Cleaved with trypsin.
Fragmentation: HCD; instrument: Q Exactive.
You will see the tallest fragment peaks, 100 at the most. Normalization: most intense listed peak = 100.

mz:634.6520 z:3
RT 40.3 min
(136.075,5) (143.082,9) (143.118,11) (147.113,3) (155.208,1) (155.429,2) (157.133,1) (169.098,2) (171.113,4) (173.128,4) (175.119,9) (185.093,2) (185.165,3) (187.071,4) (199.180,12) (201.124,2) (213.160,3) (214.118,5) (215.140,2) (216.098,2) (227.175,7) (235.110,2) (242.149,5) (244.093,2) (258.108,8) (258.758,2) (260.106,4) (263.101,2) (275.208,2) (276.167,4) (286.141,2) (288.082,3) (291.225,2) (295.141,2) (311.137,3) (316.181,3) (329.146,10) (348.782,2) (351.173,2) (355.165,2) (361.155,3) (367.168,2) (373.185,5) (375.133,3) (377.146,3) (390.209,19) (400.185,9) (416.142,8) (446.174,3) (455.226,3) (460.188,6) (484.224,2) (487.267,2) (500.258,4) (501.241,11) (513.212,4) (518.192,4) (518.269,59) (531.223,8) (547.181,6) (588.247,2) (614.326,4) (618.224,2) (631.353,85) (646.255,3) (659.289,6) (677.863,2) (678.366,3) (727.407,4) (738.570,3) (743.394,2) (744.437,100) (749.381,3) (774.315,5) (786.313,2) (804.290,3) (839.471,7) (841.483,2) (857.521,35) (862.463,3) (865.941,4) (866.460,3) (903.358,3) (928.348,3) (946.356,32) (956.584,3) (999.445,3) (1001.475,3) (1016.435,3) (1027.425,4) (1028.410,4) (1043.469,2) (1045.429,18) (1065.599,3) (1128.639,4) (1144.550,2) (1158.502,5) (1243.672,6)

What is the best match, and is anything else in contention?
AAADAMQDGDVILLQNTR
Certainty: 99%

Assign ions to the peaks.
143.082 = b2 | 175.119 = y1 | 185.165 = int(VI-CO) | 187.071 = int(AD) | 199.180 = int(IL-CO) | 213.160 = int(VI) | 214.118 = b3 | 216.098 = int(NT) | 227.175 = int(IL) | 242.149 = int(LQ) | 244.093 = int(QD) | 258.108 = int(AAD) | 260.106 = int(MQ) | 276.167 = y2 | 288.082 = int(DGD) | 311.137 = b4-H2O | 316.181 = y5++ | 329.146 = b4 | 373.185 = y3-NH3 | 375.133 = int(MQD) | 390.209 = y3 | 400.185 = b5 | 416.142 = int(QDGD) | 446.174 = int(DAMQ) | 500.258 = y4-H2O | 501.241 = y4-NH3 | 513.212 = b6-H2O | 518.269 = y4 | 531.223 = b6 | 614.326 = y5-NH3 | 631.353 = y5 | 659.289 = b7 | 677.863 = y12-NH3++ | 678.366 = y12-NH3++ isotope | 727.407 = y6-NH3 | 744.437 = y6 | 774.315 = b8 | 857.521 = y7 | 928.348 = b10-H2O | 946.356 = b10 | 956.584 = y8 | 1027.425 = b11-H2O | 1028.410 = b11-NH3 | 1045.429 = b11 | 1128.639 = y10 | 1158.502 = b12 | 1243.672 = y11